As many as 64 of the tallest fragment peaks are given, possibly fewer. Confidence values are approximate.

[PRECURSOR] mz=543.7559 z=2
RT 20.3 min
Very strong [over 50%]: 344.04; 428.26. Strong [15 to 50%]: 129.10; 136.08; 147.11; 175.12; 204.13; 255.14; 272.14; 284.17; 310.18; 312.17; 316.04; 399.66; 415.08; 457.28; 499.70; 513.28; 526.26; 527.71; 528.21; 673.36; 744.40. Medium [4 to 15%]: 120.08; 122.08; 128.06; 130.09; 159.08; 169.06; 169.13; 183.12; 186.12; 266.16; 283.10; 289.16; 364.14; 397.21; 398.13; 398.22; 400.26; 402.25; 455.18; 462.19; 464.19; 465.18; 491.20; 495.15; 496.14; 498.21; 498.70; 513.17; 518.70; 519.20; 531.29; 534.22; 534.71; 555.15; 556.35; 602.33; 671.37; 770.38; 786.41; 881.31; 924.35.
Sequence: EGNDDVGPVGK, probability 99%
Modifications: none | Monoisotopic mass: 1085.4989 Da | Mass error: -1.5 ppm | Share of listed intensity explained: 20% | Bond coverage: 7 of 10 | Order not fixed by the main ion series: E1-N3, P8-V9
Assigned peaks: y5 (457.28); y2 (204.13); y1-H2O (129.10); y1 (147.11); y7 (671.37); b3-H2O (283.10); y6 (556.35); y4 (400.26); b2-H2O (169.06); a2 (159.08); y8 (786.41); y1-NH3 (130.09); b4-H2O (398.13); y2-H2O (186.12)

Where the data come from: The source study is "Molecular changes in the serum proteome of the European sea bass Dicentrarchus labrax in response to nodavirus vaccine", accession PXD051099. Sample origin: Dicentrarchus labrax. Conditions of this sample: material: blood serum. Cleavage enzyme: trypsin. The peptides were measured on Orbitrap Exploris 480.